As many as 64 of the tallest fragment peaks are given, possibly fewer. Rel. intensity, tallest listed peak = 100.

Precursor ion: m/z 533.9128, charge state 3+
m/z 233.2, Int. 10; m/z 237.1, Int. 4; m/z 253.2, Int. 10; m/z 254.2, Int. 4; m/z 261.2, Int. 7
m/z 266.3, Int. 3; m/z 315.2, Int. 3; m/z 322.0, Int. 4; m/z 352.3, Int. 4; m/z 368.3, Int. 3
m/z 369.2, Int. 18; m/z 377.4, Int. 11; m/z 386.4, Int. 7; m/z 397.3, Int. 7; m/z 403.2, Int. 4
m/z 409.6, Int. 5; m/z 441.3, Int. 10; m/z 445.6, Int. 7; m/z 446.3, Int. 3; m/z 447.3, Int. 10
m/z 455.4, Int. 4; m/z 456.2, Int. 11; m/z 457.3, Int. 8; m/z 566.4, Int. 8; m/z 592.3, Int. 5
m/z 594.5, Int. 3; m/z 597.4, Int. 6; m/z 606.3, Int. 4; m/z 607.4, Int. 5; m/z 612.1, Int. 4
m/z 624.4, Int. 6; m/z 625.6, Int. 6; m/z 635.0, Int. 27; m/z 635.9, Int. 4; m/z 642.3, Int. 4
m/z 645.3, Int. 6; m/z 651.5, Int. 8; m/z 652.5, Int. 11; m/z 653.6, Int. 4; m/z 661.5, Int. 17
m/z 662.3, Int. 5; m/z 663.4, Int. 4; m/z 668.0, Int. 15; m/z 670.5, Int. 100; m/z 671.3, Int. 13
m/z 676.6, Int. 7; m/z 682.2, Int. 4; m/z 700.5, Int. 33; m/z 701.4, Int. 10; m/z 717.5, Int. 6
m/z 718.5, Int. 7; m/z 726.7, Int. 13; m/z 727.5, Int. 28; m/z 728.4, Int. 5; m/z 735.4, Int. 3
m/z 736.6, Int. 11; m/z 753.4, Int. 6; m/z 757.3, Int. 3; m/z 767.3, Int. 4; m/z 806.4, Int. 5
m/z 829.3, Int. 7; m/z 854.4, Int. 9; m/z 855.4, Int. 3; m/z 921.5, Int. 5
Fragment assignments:
ion	m/z
y4	456.2
y5	642.3
y6++	386.4
y9++	566.4
y10++	635.0
y11++	670.5
b2	261.2
b6	700.5
b7	829.3
b12++	727.5
y6-H2O++	377.4
a2	233.2
y11+++ or b11+++	447.3
b6 isotope	701.4
Putative peptide: FLAHC[+57.0215]AEEK[+58.0055]GHDK
Reliability: 75%
Other possibilities: something else, 25%

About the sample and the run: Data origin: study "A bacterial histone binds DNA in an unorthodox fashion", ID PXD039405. Experimental condition: organism: Bdellovibrio bacteriovorus; material: cells; extract: sucrose gradient top fraction (soluble cytosolic proteins); method: LTQ Orbitrap Velos, CID, 120 min stepped gradient. The enzyme used for digestion was trypsin. Fragmentation type: CID. Low-resolution MS/MS; allow 0.5 m/z on fragment masses.